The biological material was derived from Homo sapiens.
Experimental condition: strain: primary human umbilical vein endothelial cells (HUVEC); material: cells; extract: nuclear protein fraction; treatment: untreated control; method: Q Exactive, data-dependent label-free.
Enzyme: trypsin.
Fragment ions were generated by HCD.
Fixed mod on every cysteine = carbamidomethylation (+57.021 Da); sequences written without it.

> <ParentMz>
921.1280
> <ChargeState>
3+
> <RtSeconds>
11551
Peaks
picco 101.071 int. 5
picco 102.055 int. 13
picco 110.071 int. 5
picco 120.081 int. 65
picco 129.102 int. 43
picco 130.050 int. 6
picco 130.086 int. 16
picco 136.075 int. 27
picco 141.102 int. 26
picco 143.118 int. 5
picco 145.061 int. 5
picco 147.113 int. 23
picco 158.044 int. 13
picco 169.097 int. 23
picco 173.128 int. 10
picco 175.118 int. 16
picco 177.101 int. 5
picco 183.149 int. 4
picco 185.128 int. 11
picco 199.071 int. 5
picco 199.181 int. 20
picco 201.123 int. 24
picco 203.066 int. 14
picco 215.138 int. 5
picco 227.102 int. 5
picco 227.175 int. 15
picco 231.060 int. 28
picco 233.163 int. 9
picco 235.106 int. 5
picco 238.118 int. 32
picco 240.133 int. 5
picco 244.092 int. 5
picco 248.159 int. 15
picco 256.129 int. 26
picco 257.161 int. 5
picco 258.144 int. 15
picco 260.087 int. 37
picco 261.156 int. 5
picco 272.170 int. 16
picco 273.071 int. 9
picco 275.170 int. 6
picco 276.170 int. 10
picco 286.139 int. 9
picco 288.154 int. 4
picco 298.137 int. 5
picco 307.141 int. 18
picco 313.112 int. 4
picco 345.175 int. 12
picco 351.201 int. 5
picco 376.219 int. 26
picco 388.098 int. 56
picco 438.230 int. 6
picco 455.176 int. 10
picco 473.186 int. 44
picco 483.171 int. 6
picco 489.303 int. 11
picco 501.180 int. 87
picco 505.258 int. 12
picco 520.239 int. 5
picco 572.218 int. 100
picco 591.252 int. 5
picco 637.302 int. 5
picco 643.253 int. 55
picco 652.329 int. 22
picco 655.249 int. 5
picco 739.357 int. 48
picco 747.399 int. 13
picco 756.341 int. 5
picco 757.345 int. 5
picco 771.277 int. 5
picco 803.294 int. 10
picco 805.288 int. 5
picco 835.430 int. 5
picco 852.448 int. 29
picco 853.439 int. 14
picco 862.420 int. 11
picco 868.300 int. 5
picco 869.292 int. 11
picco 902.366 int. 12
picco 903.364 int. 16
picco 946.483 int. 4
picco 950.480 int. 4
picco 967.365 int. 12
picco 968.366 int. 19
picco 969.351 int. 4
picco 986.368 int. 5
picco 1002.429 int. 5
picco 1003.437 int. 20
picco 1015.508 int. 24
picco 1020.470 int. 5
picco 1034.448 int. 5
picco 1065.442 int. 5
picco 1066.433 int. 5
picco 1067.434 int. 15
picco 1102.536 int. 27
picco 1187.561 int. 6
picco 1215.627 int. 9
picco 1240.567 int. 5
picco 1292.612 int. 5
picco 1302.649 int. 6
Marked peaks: 147.113 y1; 248.159 y2; 376.219 y4; 505.258 y5; 652.329 y6; 739.357 y7; 852.448 y8; 1015.508 y9; 1102.536 y10; 1215.627 y11; 1302.649 y12; 950.480 y19^2; 145.061 b2; 260.087 b3; 520.239 b5; 747.399 b7; 862.420 b8; 129.102 y1-H2O; 130.086 y1-NH3; 835.430 y8-NH3; 637.302 b13-H2O^2; 238.118 PAS-H2O internal; 256.129 PAS internal; 286.139 GDI internal; 288.154 SLS internal; 298.137 EPA internal; 102.055 imm. E; 120.081 imm. F; 136.075 imm. Y
First choice: SGDIFKVDVGGSEPASLSYLSFEGATK
Estimated probability: 99%
Elemental formula: C123H189N29O43 | Mass error: +4.6 ppm | Matched intensity: 37% | Source protein: Exosome complex component RRP40 (EXOSC3, Q9NQT5) | Observed mass: 2760.362 Da | Residues whose order the peaks leave open: S1-G2, I4-F5, K6-V7, V9-A15, G24-A25